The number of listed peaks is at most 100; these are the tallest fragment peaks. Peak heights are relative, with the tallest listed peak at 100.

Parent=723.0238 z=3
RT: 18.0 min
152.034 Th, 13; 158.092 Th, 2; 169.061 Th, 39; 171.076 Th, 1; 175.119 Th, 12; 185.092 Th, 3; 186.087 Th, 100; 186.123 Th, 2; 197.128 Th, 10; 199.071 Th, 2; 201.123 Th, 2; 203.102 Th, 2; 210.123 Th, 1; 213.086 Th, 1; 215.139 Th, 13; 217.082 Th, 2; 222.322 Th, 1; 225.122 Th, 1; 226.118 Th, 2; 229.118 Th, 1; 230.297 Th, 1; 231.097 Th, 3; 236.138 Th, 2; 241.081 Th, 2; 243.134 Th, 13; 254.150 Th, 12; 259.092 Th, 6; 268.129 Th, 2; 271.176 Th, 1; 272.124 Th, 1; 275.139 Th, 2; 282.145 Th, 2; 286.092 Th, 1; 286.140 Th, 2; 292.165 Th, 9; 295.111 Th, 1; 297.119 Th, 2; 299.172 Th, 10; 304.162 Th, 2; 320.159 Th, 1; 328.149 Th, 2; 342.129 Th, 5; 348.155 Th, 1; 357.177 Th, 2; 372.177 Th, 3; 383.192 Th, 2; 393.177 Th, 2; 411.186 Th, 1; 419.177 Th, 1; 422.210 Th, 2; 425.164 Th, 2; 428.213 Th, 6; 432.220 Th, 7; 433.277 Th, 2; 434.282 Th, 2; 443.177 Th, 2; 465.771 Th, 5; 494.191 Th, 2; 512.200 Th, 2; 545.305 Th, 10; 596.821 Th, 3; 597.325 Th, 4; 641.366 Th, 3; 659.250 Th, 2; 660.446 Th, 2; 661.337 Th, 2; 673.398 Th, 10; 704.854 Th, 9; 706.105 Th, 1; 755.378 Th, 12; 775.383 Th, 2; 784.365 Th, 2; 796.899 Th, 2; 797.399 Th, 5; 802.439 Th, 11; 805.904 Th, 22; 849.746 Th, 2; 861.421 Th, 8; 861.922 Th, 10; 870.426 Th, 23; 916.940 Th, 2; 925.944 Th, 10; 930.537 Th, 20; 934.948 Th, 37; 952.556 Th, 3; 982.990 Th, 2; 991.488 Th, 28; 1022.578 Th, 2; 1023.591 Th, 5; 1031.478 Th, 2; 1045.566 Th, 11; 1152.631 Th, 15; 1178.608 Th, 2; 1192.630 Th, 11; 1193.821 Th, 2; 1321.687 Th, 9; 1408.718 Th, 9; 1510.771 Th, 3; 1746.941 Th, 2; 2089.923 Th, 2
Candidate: GQIEETTSEFDKEKLQER (firm)
Molecular formula: C91H147N25O36; Explained intensity: 76%; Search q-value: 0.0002; Neutral mass: 2166.050 Da; Order not shown by the fragments: G1-Q2
Annotation: 158.09 a2, 169.06 b2-17, 175.12 y1, 185.09 TT-18 internal, 186.09 b2, 199.07 SE-18 internal, 203.10 TT internal, 213.09 ET-18 internal, 215.14 IE-28 internal, 217.08 SE internal, 225.12 IE-18 internal, 231.10 ET internal, 241.08 EE-18 internal, 243.13 IE internal, 259.09 EE internal, 271.18 a3, 282.15 b3-17, 299.17 b3, 304.16 y2, 372.18 IEE internal, 411.19 b4-17, 419.18 ETTS internal, 428.21 b4, 432.22 y3, 465.77 y7^2+, 545.31 y4, 596.82 y9^2+, 597.33 y9^2+ isotope, 661.34 y10^2+, 673.40 y5, 704.85 y11^2+, 755.38 y12^2+, 796.90 y13-18^2+, 797.40 y13-17^2+, 802.44 y6, 805.90 y13^2+, 861.42 y14-18^2+, 861.92 y14-18^2+ isotope, 870.43 y14^2+, 925.94 y15-18^2+, 930.54 y7, 934.95 y15^2+, 991.49 y16^2+, 1045.57 y8, 1192.63 y9, 1408.72 y11

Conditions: Biological source: Roseburia intestinalis L1-82. The sample: strain: L1-82; genome: PRJNA30005; medium: YCFA with 0.5% acetylated galactoglucomannan; time: mid-exponential phase. Peptides were generated by digestion with trypsin. Precursors were fragmented using HCD; instrument: Q Exactive.